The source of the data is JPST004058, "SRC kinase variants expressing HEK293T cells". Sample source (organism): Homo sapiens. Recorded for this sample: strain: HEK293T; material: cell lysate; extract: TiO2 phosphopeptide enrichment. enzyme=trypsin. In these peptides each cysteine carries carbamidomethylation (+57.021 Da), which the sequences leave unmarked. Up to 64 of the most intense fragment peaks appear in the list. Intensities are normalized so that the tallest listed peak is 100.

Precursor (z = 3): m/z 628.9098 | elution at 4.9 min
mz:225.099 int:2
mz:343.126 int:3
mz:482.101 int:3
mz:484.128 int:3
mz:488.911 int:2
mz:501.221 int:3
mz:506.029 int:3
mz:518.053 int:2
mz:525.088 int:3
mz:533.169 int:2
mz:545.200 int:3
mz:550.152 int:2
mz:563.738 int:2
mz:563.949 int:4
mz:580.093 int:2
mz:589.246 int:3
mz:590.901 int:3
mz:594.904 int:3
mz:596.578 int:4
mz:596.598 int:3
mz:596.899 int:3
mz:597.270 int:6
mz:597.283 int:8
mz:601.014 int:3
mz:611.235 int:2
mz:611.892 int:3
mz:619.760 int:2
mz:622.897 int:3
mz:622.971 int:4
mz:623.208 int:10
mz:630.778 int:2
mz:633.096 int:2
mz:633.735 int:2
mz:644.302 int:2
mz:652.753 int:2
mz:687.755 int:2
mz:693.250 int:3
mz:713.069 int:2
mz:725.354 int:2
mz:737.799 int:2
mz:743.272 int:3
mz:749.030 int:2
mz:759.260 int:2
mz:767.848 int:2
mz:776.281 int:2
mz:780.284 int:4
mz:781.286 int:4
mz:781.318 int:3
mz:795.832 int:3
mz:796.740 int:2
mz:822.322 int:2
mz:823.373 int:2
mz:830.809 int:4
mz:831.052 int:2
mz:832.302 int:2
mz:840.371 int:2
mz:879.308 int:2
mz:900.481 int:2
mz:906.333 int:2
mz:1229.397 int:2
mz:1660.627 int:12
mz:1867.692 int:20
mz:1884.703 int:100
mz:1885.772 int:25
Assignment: SHTGEKPY(ph)ECDHCGK (probable)
Chemical formula: C73H110N23O30PS2
Calculated monoisotopic mass: 1883.6968 Da
Error: +5.7 ppm
Explained intensity: 44%
Bonds covered: 5 of 14
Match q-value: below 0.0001
Observed mass: 1883.708 Da
Stretches of unproven order: S1-H2, G4-K6, P7-E9, C10-D11, H12-K15
Interpreted peaks: {"b2+": 225.099, "y4+": 501.221, "parent-H2O+++": 622.897, "y9++": 623.208, "y11-NH3++": 743.272, "y6-NH3+": 759.260, "y6+": 776.281, "y12++": 780.284, "y13++": 830.809, "y13+": 1660.627, "parent+": 1884.703}